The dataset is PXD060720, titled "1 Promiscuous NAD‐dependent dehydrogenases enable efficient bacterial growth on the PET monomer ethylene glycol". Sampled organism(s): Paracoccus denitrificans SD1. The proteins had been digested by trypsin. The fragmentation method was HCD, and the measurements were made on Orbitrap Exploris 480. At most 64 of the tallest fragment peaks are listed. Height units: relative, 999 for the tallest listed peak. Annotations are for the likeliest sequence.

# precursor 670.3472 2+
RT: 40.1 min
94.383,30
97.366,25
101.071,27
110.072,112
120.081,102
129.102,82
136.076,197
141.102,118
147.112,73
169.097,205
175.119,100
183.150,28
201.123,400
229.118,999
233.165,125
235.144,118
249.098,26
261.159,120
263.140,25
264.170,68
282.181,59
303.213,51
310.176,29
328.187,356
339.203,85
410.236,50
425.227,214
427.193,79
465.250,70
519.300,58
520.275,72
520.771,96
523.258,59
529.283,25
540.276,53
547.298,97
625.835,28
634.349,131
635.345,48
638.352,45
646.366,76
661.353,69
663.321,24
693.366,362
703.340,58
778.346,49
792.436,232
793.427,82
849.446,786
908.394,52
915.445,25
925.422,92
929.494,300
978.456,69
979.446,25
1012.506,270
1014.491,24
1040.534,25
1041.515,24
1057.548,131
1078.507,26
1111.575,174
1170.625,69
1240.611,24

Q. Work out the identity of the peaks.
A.
mz,ion
147.112,y1
310.176,y2
638.352,y5
849.446,y7
425.227,y7 2+
1012.506,y8
1111.575,y9
1240.611,y10
229.118,b2
328.187,b3
129.102,y1-H2O
201.123,a2
235.144,int VY-CO
263.140,int VY
427.193,int PNSQ
540.276,int PNSQL
703.340,int PNSQLY
101.071,immonium Q
136.076,immonium Y

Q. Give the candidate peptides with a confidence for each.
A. VEVYPNSQLYK - very high, 99%

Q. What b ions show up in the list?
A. b2 and b3.

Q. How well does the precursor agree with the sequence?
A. Since the calculated m/z is 670.3483, the error works out to -1.6 ppm.

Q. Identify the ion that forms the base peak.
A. The m/z 229.118 peak is b2, meaning the first 2 residues (VE), charge 1+.